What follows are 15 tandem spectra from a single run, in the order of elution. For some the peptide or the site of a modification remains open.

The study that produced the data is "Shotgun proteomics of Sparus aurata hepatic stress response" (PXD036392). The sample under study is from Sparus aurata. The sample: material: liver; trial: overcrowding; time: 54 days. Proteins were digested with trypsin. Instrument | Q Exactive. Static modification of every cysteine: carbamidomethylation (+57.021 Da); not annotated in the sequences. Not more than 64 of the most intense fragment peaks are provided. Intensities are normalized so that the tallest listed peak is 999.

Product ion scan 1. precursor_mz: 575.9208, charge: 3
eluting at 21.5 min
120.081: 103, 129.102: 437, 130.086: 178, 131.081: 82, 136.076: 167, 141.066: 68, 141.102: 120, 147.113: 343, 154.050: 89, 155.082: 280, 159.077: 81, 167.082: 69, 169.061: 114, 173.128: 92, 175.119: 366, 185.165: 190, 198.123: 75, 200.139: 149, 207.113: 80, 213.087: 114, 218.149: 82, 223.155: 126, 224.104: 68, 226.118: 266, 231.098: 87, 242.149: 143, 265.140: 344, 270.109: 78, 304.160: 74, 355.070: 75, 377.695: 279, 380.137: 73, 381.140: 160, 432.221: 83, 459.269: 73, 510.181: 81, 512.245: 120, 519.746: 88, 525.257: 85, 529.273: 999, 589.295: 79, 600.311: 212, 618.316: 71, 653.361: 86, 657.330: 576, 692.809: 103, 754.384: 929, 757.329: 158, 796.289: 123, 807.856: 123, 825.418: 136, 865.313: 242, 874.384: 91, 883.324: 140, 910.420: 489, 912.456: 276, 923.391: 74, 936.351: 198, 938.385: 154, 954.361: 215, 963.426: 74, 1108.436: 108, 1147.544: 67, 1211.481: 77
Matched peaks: 175.119 is y1 +R | 304.160 is y2 +E | 432.221 is y3 +Q | 529.273 is y4 +P | 265.140 is y4++ | 600.311 is y5 +A | 657.330 is y6 +G | 754.384 is y7 +P | 377.695 is y7++ | 825.418 is y8 +A | 912.456 is y9 +S | 525.257 is y10++ +H | 512.245 is y4-NH3 | 169.061 is b2-H2O | 270.109 is b3-H2O | 796.289 is b7-H2O | 883.324 is b8-H2O | 954.361 is b9-H2O | 1108.436 is b11-H2O | 159.077 is a2 | 155.082 is internal-PG | 198.123 is internal-PQ-CO | 213.087 is internal-TE-H2O | 226.118 is internal-PQ | 231.098 is internal-TE
Candidates:
1) EGTEEMHSAPGAPQER, 99%

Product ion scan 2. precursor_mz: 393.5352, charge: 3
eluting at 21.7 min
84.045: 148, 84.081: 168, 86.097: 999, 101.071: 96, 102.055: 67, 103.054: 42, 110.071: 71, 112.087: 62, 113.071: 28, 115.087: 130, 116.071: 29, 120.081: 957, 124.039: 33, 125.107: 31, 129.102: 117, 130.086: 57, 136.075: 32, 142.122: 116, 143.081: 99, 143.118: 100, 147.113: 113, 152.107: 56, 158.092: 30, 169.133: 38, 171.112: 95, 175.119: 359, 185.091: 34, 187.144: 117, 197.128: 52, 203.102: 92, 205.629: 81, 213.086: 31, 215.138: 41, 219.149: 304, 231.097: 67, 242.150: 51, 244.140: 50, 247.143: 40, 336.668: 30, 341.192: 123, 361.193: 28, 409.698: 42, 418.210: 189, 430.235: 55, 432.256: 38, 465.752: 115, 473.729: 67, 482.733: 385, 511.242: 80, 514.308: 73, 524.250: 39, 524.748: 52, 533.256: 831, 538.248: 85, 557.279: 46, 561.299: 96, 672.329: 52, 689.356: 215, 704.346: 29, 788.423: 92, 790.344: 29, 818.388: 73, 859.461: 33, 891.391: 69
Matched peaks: 175.119 is y1 +R | 361.193 is y5++ | 482.733 is y7++ +EN | 533.256 is y8++ +T | 215.138 is b2 +LT | 158.092 is y1-NH3 | 557.279 is y4-NH3 | 704.346 is y5-NH3 | 818.388 is y6-NH3 | 409.698 is y6-NH3++ | 473.729 is y7-H2O++ | 524.250 is y8-H2O++ | 524.748 is y8-NH3++ | 197.128 is b2-H2O | 187.144 is a2 | 203.102 is internal-TE-CO | 213.086 is internal-TE-H2O | 231.097 is internal-TE | 84.045 is imm. E-H2O | 86.097 is imm. L/I | 101.071 is imm. Q | 102.055 is imm. E | 112.087 is imm. R-NH3 | 120.081 is imm. F
Candidates:
1) LTENFRQDR, 99%
Further peaks fit a co-eluting peptide: FVAAVQEREK/3 at m/z 392.88, with 147.113 is y1 | 247.143 is b2 | 432.256 is y3 | 561.299 is y4 | 689.356 is y5 | 788.423 is y6 | 859.461 is y7

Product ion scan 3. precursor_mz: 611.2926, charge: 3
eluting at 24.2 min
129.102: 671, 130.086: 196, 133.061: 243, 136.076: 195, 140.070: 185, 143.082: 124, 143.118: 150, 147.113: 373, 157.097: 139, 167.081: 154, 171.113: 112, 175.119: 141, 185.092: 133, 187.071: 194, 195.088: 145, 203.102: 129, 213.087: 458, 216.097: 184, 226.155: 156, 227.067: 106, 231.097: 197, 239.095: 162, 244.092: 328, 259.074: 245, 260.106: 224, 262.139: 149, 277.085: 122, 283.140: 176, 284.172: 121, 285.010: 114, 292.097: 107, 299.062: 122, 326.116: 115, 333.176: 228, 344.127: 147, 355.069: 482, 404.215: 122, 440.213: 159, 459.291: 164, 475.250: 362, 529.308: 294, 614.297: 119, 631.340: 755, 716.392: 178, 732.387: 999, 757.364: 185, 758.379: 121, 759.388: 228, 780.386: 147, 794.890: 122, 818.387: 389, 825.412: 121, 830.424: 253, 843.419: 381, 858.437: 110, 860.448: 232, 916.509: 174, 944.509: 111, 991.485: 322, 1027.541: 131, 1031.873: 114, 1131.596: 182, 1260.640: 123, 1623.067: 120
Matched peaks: 147.113 is y1 +K | 459.291 is y4 +SPK | 716.392 is y6 +QE | 916.509 is y8 +SL | 1131.596 is y10 +SQ | 1260.640 is y11 +E | 794.890 is y15++ | 244.092 is b2 +DQ | 129.102 is y1-H2O | 130.086 is y1-NH3 | 1027.541 is y9-NH3 | 227.067 is b2-NH3 | 216.097 is a2
Candidates:
1) DQGDGVESQSLQESPKK, 90%

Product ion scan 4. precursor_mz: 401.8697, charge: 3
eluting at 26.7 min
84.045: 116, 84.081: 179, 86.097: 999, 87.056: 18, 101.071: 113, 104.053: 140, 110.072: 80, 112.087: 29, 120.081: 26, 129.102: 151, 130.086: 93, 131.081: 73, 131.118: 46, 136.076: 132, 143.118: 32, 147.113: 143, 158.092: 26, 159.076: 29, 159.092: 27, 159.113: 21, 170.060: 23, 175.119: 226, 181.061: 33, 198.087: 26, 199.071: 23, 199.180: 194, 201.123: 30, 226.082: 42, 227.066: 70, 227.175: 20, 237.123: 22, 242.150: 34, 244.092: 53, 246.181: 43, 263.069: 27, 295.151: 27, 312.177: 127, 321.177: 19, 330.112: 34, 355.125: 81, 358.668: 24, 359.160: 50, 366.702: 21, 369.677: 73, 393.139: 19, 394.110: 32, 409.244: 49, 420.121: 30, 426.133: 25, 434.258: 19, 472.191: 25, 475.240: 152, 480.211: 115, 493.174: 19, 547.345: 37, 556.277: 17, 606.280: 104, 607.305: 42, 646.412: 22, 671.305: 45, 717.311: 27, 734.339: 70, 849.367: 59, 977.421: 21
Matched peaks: 175.119 is y1 +R | 312.177 is y2 +H | 475.240 is y3 +Y | 606.280 is y4 +M | 734.339 is y5 +Q | 849.367 is y6 +D | 977.421 is y7 +Q | 227.175 is b2 +II | 158.092 is y1-NH3 | 295.151 is y2-NH3 | 717.311 is y5-NH3 | 359.160 is y5-NH3++ | 480.211 is y7-H2O++ | 199.180 is a2 | 242.150 is internal-IQ | 244.092 is internal-QD | 84.045 is imm. Q-NH3 | 86.097 is imm. L/I | 101.071 is imm. Q | 104.053 is imm. M | 110.072 is imm. H | 112.087 is imm. R-NH3 | 136.076 is imm. Y
Candidates:
1) IIQDQMYHR, 99%

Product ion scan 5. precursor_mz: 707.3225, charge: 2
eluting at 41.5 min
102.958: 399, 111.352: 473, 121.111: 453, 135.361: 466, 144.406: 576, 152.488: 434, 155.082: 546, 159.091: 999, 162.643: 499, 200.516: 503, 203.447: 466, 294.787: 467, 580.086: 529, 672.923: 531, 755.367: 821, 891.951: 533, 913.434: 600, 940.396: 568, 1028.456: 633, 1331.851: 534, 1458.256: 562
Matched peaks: 755.367 is y6 | 913.434 is y8 +GT | 1028.456 is y9 +D | 159.091 is imm. W
Candidates:
1) QAWDGTYSQTTR, 90%

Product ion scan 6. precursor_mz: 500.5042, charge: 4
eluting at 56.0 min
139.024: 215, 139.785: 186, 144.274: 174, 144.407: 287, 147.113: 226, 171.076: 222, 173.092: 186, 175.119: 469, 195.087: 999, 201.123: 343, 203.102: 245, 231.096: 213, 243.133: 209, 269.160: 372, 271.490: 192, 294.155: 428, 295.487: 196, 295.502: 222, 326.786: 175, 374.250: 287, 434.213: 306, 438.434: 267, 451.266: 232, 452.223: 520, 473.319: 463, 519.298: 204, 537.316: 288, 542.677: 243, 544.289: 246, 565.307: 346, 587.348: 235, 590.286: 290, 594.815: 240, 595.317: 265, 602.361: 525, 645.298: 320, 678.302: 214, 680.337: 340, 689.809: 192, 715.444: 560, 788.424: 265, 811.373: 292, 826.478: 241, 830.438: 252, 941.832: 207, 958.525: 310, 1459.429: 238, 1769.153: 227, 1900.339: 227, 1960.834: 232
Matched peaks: 147.113 is y1 +K | 374.250 is y3 +AR | 473.319 is y4 +V | 602.361 is y5 +E | 715.444 is y6 +L | 958.525 is y8 +DQ | 544.289 is y9++ +E | 594.815 is y10++ +T | 195.087 is b2 +GH | 294.155 is b3 +V | 452.223 is b5 +TG | 565.307 is b6 +I | 680.337 is b7 +D | 811.373 is b8 +M | 826.478 is y7-NH3 | 434.213 is b5-H2O | 537.316 is a6 | 201.123 is internal-VT | 203.102 is internal-TE-CO | 231.096 is internal-TE | 243.133 is internal-LE | 595.317 is y10++ isotope
Candidates:
1) GHVTGIDMTEDQLEVARK, 99%

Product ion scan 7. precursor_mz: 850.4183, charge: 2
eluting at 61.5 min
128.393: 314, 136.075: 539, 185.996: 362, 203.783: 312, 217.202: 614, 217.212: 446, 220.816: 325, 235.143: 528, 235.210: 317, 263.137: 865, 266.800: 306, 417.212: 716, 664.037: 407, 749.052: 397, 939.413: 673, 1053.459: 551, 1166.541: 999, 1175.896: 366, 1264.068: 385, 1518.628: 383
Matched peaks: 939.413 is y9 | 1053.459 is y10 +N | 1166.541 is y11 +L | 263.137 is b2 +VY | 417.212 is b4-H2O | 235.143 is a2 | 136.075 is imm. Y
Candidates:
1) VYATVLNAGNNTDGYK, 90%

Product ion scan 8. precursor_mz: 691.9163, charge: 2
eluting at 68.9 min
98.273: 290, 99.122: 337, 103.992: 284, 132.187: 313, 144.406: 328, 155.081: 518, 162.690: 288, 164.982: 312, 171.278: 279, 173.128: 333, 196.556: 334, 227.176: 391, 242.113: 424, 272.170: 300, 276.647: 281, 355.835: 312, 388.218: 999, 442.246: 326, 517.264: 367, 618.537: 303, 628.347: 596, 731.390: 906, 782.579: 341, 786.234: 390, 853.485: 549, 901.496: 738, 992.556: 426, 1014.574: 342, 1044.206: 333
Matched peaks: 272.170 is y2 +PR | 853.485 is y8 | 227.176 is b2 +IL | 992.556 is y9-NH3
Candidates:
1) ILFRPVSGQLPR, 90%
Further peaks fit a co-eluting peptide: AGPGSLAVTIEGPSK/2 at m/z 692.38, with 388.218 is y4 | 517.264 is y5 | 731.390 is y7 | 901.496 is y9

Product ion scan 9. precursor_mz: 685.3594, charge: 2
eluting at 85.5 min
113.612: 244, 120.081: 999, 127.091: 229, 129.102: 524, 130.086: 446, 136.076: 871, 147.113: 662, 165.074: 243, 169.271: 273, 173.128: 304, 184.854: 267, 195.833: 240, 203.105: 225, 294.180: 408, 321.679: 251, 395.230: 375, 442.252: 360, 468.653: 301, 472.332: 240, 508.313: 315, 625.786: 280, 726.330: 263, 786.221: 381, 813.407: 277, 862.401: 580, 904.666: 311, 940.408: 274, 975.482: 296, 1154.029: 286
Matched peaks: 147.113 is y1 +K | 294.180 is y2 +F | 395.230 is y3 +T | 508.313 is y4 +I | 862.401 is b8 | 975.482 is b9 +I | 129.102 is y1-H2O | 130.086 is y1-NH3 | 173.128 is a2 | 120.081 is imm. F
Candidates:
1) SLADRGFDITFK, 90%

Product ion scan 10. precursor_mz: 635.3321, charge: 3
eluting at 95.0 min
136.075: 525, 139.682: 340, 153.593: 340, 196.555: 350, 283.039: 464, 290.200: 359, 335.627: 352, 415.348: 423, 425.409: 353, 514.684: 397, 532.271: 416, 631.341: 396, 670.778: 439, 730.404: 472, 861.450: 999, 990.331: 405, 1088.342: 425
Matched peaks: 532.271 is y5 | 631.341 is y6 +V | 730.404 is y7 +V | 861.450 is y8 +M
Candidates:
1) IASLTSAGNEVMVVNVGDK, 60%
2) other, 40%

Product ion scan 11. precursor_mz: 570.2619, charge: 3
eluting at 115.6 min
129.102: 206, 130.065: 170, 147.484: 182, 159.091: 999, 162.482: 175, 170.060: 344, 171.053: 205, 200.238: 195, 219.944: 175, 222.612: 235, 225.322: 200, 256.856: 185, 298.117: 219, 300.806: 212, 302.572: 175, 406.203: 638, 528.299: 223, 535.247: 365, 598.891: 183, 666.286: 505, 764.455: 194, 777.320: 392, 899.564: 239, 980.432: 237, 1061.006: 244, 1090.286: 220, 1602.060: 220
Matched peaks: 406.203 is y4 | 535.247 is y5 +E | 666.286 is y6 +M | 980.432 is y8 +WQ | 777.320 is y7-NH3 | 159.091 is imm. W
Candidates:
1) QSDVWIWQMEGSSR, 90%

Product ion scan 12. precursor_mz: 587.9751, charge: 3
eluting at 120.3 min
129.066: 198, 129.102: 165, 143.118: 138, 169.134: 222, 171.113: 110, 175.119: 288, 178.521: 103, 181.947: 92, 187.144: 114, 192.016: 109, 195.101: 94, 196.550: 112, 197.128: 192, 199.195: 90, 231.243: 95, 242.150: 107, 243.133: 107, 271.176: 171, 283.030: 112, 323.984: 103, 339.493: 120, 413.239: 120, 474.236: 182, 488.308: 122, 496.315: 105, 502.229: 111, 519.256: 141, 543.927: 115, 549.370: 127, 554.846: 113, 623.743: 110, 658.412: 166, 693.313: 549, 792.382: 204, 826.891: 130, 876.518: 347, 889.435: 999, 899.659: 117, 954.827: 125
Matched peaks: 175.119 is y1 +R | 693.313 is y5 | 792.382 is y6 +V | 889.435 is y7 +P | 171.113 is b2 +LG | 242.150 is b3 +A | 519.256 is b5 +NY | 502.229 is b5-NH3 | 143.118 is a2
Candidates:
1) LGANYLQLPVNCPFR, 99%

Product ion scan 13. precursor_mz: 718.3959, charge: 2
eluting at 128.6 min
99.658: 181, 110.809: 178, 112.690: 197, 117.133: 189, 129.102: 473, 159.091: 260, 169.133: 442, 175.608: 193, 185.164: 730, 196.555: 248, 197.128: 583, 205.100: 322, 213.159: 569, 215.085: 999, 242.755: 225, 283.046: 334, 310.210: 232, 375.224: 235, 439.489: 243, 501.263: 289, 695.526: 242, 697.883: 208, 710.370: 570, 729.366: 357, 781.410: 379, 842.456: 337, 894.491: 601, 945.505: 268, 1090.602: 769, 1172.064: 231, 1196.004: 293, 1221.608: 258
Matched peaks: 375.224 is y3 +LDK | 710.370 is y6 +ATY | 781.410 is y7 +A | 894.491 is y8 +I | 1090.602 is y10 +PV | 129.102 is y1-H2O | 215.085 is b2-H2O | 205.100 is a2 | 310.210 is internal-LPV
Candidates:
1) MTLPVIAATYLDK, 90%

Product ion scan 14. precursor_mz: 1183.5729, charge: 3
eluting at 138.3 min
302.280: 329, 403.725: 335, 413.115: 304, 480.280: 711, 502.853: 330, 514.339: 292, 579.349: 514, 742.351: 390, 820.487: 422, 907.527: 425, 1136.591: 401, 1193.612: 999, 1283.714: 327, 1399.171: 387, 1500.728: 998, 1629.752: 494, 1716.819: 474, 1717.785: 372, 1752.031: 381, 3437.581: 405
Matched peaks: 480.280 is y4 | 579.349 is y5 +V | 820.487 is y8 +GLA | 907.527 is y9 +S | 1136.591 is y11 +ND | 1193.612 is y12 +G | 1500.728 is y15 +GSY | 1629.752 is y16 +E | 1716.819 is y17 +S | 742.351 is b14-H2O++
Candidates:
1) LPQHLSMSNFSTASLAFSEGSYGNDSGLAVYVAK, 90%

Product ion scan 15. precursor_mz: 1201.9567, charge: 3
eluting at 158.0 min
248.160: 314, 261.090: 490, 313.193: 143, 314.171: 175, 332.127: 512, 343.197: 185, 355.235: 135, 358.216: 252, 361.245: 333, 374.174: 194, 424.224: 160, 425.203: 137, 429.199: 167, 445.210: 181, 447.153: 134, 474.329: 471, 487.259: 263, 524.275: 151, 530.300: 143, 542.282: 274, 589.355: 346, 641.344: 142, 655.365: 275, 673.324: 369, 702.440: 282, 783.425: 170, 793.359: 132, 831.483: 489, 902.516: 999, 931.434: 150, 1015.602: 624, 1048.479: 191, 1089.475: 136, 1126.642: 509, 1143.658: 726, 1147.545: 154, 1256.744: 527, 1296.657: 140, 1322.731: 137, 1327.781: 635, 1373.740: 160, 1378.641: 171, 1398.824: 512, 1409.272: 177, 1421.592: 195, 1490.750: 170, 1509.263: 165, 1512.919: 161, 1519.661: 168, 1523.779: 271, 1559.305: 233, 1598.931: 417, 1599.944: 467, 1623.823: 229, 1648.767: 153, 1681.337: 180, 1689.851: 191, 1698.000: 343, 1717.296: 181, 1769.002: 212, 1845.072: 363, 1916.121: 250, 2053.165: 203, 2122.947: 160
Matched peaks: 248.160 is y2 +TK | 361.245 is y3 +L | 474.329 is y4 +L | 589.355 is y5 +D | 702.440 is y6 +I | 831.483 is y7 +E | 902.516 is y8 +A | 1015.602 is y9 +I | 1143.658 is y10 +Q | 1256.744 is y11 +I | 1327.781 is y12 +A | 1398.824 is y13 +A | 1598.931 is y15 +SL | 1698.000 is y16 +V | 1845.072 is y17 +F | 1916.121 is y18 +A | 2053.165 is y19 +H | 1523.779 is y28++ | 1559.305 is y29++ +A | 1623.823 is y30++ +E | 358.216 is b3 +LLM | 487.259 is b4 +E | 673.324 is b6 +AD | 1126.642 is y10-NH3 | 261.090 is internal-ME | 314.171 is internal-IAE | 332.127 is internal-MEA | 343.197 is internal-SLAA | 355.235 is internal-IQI | 374.174 is internal-LME | 429.199 is internal-AEID | 445.210 is internal-LMEA | 447.153 is internal-MEAD | 1599.944 is y15 isotope
Candidates:
1) LLMEADDATFEDTVHAFVSLAAIQIAEIDLLTK, 99%